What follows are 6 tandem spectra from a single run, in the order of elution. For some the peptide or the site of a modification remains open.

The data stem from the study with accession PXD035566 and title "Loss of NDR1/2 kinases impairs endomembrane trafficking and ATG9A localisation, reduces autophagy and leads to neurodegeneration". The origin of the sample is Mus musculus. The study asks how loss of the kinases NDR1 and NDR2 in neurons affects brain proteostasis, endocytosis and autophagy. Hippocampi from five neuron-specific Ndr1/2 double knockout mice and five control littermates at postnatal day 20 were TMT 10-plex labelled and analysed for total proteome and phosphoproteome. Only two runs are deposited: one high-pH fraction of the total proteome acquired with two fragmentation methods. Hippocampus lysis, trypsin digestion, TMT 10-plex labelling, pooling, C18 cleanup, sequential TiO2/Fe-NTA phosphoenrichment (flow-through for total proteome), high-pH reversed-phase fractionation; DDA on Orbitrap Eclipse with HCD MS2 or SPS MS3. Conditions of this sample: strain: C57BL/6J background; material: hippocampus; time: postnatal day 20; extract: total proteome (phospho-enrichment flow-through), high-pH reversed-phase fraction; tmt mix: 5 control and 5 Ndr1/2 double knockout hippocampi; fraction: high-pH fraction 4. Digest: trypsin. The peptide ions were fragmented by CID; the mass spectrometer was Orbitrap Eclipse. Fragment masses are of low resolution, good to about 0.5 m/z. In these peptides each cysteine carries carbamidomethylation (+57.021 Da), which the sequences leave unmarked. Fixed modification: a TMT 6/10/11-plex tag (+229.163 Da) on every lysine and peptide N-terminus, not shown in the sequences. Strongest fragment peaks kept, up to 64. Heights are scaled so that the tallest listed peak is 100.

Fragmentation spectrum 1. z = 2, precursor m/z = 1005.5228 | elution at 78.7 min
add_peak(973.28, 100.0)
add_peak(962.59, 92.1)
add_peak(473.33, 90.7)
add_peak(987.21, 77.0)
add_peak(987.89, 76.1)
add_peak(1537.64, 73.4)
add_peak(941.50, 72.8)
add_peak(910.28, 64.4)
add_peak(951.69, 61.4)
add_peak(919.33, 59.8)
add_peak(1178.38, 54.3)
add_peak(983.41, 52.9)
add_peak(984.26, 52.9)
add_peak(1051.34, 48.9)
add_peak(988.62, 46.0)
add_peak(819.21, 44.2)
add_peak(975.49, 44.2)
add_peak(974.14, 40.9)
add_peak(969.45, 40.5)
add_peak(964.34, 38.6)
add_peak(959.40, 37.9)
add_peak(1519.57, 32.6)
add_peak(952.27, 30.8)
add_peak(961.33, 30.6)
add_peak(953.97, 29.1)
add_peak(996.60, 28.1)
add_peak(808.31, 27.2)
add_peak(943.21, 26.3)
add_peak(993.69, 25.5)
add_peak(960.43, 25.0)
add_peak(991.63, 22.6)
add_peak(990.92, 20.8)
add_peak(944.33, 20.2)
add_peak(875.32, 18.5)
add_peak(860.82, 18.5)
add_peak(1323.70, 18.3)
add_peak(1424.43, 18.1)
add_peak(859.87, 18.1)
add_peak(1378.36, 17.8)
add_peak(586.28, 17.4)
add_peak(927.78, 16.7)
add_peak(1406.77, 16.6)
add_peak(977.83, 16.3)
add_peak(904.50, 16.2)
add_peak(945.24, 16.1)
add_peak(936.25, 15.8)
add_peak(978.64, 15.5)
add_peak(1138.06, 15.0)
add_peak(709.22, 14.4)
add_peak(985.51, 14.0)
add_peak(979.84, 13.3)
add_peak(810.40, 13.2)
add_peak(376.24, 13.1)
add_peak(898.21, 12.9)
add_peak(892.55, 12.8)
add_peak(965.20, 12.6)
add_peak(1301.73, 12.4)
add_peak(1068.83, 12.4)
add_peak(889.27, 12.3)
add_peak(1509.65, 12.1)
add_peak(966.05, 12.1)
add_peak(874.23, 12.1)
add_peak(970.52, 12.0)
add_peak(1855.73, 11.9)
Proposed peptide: CW(kyn)EVQDSGQTIPK, 0.90
Mass error: +0.8 ppm; Precursor neutral mass: 2009.031 Da; Stretches of unproven order: C1-E3, S7-Q9
Ions assigned: 376.24 (y1), 473.33 (y2), 586.28 (y3), 709.22 (b3), 808.31 (b4), 919.33 (b5-NH3), 936.25 (b5), 959.40 (y7), 960.43 (y7+i), 996.60 (prec-H2O^2), 1051.34 (b6), 1301.73 (y10), 1323.70 (b9), 1424.43 (b10), 1509.65 (a11), 1519.57 (b11-H2O), 1537.64 (b11)

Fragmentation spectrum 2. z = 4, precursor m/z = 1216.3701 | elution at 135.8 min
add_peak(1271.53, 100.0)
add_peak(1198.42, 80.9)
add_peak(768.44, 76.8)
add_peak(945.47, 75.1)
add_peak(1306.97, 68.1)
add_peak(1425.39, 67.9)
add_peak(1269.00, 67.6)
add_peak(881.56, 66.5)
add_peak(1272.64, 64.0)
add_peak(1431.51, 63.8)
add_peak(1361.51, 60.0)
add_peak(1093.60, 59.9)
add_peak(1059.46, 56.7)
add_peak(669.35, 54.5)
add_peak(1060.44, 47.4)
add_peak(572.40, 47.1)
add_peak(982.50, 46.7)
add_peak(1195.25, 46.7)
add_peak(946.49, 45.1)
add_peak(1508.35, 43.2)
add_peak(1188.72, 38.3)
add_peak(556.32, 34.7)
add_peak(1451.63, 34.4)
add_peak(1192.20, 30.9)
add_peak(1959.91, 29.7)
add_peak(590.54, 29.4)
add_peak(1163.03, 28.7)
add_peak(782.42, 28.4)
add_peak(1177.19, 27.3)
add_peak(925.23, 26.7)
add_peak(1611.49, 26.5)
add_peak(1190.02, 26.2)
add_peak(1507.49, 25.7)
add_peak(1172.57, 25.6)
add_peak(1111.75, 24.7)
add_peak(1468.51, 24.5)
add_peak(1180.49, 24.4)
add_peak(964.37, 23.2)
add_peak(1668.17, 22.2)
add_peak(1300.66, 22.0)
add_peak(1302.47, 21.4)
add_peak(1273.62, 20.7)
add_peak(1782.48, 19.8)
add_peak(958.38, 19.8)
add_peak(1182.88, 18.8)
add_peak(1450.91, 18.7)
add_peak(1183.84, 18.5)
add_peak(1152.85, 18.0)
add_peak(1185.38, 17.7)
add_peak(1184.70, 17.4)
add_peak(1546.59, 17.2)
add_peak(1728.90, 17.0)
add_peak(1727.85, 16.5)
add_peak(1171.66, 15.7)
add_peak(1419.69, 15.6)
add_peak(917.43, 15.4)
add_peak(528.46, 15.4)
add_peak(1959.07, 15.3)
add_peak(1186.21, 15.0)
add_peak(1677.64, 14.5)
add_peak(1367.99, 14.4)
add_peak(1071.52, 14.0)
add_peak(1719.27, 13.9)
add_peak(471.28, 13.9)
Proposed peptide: QLTPLYPQETQLEEQLYQQALRLPNQTHPDTPVGDESQAR at M+1, 0.70; or QLTPLYPQETQLEEQLYQQALRLPN(deam)QTHPDTPVGDESQAR, 0.05
Deamidation and a 13C precursor both add about 1 Da.
Precursor neutral mass: 4861.451 Da (M+1 peak)
Ions assigned for the leading candidate: 471.28 (b2), 572.40 (b3), 669.35 (b4), 768.44 (y21^3), 782.42 (b5), 945.47 (b6), 946.49 (b6+i), 958.38 (y9), 1059.46 (y10), 1060.44 (y10+i), 1271.53 (y12), 1272.64 (y12+i), 1361.51 (y24^2), 1450.91 (b22^2), 1507.49 (b23^2), 1546.59 (y27^2 or b24-H2O^2), 1727.85 (b27^2), 1959.07 (y34^2)

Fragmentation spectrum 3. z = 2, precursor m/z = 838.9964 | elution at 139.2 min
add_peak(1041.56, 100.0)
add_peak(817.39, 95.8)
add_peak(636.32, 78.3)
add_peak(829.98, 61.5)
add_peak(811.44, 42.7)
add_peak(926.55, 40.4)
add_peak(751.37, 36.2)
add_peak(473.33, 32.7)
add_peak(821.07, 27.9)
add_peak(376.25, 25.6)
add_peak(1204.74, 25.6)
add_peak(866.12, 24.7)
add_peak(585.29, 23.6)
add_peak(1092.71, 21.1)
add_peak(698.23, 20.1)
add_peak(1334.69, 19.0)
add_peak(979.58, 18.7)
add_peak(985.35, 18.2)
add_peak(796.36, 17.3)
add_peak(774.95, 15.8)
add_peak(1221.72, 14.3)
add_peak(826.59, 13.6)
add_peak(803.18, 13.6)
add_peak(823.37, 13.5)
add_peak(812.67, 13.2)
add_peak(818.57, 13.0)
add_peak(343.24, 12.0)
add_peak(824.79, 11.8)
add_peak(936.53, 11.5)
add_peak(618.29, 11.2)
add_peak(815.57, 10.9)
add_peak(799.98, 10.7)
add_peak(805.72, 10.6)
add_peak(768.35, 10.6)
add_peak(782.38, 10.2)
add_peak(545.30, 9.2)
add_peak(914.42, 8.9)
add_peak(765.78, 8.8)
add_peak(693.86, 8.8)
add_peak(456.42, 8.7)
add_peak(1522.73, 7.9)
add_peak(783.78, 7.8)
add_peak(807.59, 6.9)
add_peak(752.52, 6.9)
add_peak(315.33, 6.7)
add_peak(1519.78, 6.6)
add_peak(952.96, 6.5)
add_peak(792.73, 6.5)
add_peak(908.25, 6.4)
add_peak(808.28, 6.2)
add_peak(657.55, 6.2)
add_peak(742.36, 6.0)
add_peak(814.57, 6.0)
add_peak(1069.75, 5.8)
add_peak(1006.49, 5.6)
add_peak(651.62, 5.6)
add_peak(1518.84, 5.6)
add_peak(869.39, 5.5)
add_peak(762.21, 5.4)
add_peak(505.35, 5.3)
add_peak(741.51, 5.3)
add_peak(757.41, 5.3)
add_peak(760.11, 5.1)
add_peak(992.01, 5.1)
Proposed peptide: IIQ(deam)LLDDYPK, 0.99
Mass error: -1.2 ppm; Precursor neutral mass: 1675.978 Da; Stretches of unproven order: none
Ions assigned: 315.33 (a1), 343.24 (b1), 376.25 (y1), 456.42 (b2), 473.33 (y2), 585.29 (b3), 618.29 (y3-H2O), 636.32 (y3), 698.23 (b4), 751.37 (y4), 752.52 (y4+i), 811.44 (b5), 829.98 (prec-H2O^2), 926.55 (b6), 979.58 (y6), 1041.56 (b7), 1092.71 (y7), 1204.74 (b8), 1221.72 (y8), 1334.69 (y9)

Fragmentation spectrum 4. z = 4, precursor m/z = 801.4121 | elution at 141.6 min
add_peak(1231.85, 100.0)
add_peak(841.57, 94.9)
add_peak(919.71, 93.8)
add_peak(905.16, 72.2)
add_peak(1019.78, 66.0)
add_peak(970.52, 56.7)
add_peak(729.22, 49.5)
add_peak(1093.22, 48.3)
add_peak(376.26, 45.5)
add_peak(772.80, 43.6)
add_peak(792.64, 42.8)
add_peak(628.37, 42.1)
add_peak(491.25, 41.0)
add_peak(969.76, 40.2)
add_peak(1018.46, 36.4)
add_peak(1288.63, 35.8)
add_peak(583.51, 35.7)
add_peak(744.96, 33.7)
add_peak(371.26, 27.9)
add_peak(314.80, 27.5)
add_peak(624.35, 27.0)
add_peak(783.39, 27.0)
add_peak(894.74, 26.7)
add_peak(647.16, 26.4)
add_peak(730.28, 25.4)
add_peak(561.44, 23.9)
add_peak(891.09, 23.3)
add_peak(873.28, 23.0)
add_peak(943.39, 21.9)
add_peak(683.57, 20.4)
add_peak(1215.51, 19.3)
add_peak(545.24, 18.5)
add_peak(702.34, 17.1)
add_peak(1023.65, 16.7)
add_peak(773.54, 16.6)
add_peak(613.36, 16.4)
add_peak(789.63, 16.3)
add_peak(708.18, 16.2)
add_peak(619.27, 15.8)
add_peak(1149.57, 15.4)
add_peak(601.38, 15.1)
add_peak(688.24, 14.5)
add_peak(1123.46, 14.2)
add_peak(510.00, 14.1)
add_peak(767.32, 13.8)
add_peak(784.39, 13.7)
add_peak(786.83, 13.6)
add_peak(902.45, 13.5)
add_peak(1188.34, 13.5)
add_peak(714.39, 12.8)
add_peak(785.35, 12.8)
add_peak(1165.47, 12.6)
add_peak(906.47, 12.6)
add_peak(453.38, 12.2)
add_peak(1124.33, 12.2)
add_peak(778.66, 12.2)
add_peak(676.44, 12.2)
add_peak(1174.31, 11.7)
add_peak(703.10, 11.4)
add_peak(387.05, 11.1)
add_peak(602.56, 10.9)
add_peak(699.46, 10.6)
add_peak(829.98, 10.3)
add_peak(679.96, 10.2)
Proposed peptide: SVEGW(kyn)ILFVTGVHEEATEEDIHDK, 0.85
Mass error: -1.3 ppm; Precursor neutral mass: 3201.619 Da; Stretches of unproven order: S1-E3, G4-I6, E15-A16, T17-E19
Ions assigned: 314.80 (y3^2), 371.26 (y4^2), 376.26 (y1), 491.25 (y2), 545.24 (b3), 561.44 (y12^3), 628.37 (y3), 647.16 (y15^3), 729.22 (y17^3), 772.80 (y11^2), 829.98 (b13^2), 841.57 (y12^2), 891.09 (y13^2), 894.74 (b14^2), 905.16 (b22^3 or b6), 919.71 (y14^2), 943.39 (b23^3), 969.76 (y15^2), 1018.46 (b7), 1019.78 (y16^2), 1093.22 (y17^2), 1149.57 (y18^2), 1174.31 (b19^2), 1215.51 (y8), 1231.85 (b20^2), 1288.63 (b21^2)

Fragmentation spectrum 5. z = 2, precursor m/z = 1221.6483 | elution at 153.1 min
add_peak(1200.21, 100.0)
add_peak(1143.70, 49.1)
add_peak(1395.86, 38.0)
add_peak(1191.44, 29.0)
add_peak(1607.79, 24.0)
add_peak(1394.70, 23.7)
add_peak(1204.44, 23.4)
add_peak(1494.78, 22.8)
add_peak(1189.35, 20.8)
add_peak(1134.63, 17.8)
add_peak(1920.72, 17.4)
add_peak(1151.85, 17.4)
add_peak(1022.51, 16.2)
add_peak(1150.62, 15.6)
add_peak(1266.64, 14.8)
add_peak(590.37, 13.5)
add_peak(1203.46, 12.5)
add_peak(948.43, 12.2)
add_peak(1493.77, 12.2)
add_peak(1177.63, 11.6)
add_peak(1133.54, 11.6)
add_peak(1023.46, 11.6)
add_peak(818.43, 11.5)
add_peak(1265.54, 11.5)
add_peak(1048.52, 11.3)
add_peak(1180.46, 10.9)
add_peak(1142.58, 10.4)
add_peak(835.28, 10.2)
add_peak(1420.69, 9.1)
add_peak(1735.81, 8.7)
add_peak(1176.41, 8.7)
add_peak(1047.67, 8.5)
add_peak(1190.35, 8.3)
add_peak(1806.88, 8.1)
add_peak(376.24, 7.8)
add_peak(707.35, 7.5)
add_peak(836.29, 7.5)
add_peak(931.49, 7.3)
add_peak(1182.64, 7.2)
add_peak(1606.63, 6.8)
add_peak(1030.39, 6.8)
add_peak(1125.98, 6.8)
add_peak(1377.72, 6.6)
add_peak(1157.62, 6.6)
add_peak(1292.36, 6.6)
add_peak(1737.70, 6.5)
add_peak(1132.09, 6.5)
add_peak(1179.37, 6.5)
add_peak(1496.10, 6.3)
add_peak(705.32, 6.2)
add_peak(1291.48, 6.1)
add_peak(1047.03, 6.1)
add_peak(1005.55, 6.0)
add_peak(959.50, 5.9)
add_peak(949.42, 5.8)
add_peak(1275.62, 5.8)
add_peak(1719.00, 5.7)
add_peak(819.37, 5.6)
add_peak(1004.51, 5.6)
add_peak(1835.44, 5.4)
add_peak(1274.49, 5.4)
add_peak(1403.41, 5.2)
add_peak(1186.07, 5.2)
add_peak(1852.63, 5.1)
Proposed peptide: IGGHQRSM(diox)HLDIEYAPK, 0.40; or ILYTDMVACVVPSECVK, 0.15
More than one peptide fits the precursor and some of the fragments.
Precursor neutral mass: 2441.282 Da
Ions assigned for the leading candidate: 376.24 (y1), 705.32 (b5-NH3), 707.35 (y4), 818.43 (y5-H2O), 931.49 (y6-H2O), 948.43 (b7-NH3), 1022.51 (y15^2), 1047.67 (y7-NH3), 1177.63 (y8), 1265.54 (b9), 1493.77 (b11), 1606.63 (b12), 1719.00 (b13-NH3), 1735.81 (b13)

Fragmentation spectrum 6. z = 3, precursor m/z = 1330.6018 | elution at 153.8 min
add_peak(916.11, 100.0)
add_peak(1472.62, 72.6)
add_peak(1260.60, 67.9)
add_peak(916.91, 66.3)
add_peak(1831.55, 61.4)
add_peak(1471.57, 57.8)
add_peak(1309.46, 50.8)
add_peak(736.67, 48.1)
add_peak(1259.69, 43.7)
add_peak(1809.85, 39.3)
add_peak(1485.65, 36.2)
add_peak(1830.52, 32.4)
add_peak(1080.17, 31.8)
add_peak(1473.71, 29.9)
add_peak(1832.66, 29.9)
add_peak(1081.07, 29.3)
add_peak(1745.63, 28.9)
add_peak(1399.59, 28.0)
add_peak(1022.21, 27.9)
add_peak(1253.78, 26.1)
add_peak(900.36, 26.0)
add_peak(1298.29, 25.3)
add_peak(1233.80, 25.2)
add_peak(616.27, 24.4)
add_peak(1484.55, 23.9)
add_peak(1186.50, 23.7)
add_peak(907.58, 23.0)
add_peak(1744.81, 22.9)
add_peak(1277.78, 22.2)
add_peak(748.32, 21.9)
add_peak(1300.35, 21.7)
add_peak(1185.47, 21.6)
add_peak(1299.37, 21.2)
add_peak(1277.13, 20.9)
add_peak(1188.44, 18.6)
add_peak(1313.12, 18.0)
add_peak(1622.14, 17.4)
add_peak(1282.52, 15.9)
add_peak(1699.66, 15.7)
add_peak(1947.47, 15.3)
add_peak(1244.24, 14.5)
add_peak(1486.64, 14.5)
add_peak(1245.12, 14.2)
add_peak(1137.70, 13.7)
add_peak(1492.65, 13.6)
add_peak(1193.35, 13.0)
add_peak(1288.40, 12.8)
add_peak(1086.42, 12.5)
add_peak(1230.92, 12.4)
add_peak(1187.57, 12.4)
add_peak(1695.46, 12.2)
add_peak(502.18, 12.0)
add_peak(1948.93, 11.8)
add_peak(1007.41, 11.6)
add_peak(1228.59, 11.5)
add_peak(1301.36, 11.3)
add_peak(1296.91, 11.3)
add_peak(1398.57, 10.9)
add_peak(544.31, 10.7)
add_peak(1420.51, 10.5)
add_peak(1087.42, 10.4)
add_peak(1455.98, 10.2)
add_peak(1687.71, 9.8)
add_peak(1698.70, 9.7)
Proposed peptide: VGDDFHWVN(deam)GDPFDPDTFTISGM(ox)GECVFVEPTR, 0.70
Precursor neutral mass: 3988.784 Da
Ions assigned: 502.18 (y4), 616.27 (b4), 736.67 (b11^2), 748.32 (y6), 900.36 (b6), 916.11 (b14^2), 1007.41 (y8), 1080.17 (y19^2), 1086.42 (b7), 1087.42 (b7+i), 1137.70 (y20^2 or b18-H2O^2), 1185.47 (b8), 1188.44 (b19-NH3^2 or b19-H2O^2), 1193.35 (y10), 1253.78 (b20^2), 1259.69 (y22^2), 1282.52 (b9-H2O), 1296.91 (b21^2), 1399.59 (b23^2), 1472.62 (b11), 1473.71 (b11+i), 1484.55 (y13), 1492.65 (b25^2), 1622.14 (b27^2), 1687.71 (y29^2), 1695.46 (b28^2), 1698.70 (y15), 1699.66 (b13-NH3), 1744.81 (b29^2), 1745.63 (y30^2), 1831.55 (y32^2)